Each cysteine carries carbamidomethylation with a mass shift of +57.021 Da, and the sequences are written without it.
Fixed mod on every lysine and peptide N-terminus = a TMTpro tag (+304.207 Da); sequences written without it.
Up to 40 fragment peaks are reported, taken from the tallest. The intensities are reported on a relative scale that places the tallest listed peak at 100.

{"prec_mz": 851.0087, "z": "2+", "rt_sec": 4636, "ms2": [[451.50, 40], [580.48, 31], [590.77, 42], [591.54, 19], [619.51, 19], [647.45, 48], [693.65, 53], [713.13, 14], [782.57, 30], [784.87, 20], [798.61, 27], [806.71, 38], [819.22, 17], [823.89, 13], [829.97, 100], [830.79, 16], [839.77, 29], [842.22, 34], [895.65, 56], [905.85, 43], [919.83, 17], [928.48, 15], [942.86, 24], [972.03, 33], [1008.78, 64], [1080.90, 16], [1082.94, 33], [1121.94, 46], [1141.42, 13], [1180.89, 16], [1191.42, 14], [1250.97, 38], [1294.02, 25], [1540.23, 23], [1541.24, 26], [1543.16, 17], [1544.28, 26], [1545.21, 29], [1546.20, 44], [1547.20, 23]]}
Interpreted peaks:
451.50  y1 +K
580.48  y2 +E
693.65  y3 +L
806.71  y4 +I
919.83  y5 +L
1082.94  y6 +Y
619.51  b3 +GQE
782.57  b4 +Y
895.65  b5 +L
1008.78  b6 +I
1121.94  b7 +L
1250.97  b8 +E
842.22  prec-H2O²⁺
Candidates, best first:
1. GQEYLILEK	0.99
Theoretical neutral mass: 1700.0006 Da
Explained intensity: 41%
Protein: Tyrosine-protein kinase Tec (TEC, P42680)
Species: Homo sapiens
Residues whose order the peaks leave open: G1-E3

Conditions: The sample under study is from Homo sapiens. Sample conditions: strain: Ramos; material: cells. The protein sample was treated with trypsin for digestion. For these spectra the fragmentation method was CID. Fragments were measured at unit resolution, so match them within 0.5 m/z.